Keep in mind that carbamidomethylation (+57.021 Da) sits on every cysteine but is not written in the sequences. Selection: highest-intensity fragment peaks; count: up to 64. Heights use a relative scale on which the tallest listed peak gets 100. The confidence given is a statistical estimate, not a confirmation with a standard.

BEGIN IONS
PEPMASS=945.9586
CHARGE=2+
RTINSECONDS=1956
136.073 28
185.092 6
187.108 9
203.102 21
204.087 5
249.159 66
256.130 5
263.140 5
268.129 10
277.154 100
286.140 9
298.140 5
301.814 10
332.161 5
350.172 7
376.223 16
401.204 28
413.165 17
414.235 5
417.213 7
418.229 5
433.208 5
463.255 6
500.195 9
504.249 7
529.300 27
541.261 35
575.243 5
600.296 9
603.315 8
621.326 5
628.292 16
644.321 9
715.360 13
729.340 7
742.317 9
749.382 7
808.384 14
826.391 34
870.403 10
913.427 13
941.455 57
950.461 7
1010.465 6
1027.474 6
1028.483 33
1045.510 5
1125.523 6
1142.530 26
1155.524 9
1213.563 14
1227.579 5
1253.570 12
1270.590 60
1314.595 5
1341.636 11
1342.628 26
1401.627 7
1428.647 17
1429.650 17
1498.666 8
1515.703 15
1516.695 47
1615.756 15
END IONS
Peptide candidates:
* LYVSSAGANSPEADKPTSP: 99%
Theoretical neutral mass: 1889.9007 Da
Mass error: +1.0 ppm
Intensity explained: 71%
Backbone bonds with an ion: 14 of 18
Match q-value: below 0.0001
Source protein: DUF7907 domain-containing protein (SMACR_09233, A0A8S8ZDT7)
Location: 152-170
Precursor neutral mass: 1889.903 Da
Assigned peaks:
y2-H2O 185.09
int. VS 187.11
y2 203.10
a2 249.16
int. YV 263.14
b2 277.15
y3-H2O 286.14
int. PEA 298.14
int. YVS-H2O 332.16
int. YVS 350.17
b3 376.22
y4 401.20
int. PEAD 413.17
int. KPTS 414.24
b4 463.26
y5 529.30
int. PEADK 541.26
b6-H2O 603.32
b6 621.33
y6 644.32
y7 715.36
b8 749.38
y8-H2O 826.39
y9 941.46
b10 950.46
y10-H2O 1010.47
y10 1028.48
y11-NH3 1125.52
y11 1142.53
y12 1213.56
y13-NH3 1253.57
y13 1270.59
y14 1341.64
y15 1428.65
y15 isotope 1429.65
y16-NH3 1498.67
y16 1515.70

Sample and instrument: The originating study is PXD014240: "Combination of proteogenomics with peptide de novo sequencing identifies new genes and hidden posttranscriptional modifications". The sample derives from Sordaria macrospora. Recorded for this sample: strain: R19027 (wild type); genotype: wild type; genome: PRJNA391581; material: mycelium; time: 7 days; medium: BMM liquid medium; method: trypsin digestion, pH 8. The proteins had been digested by trypsin.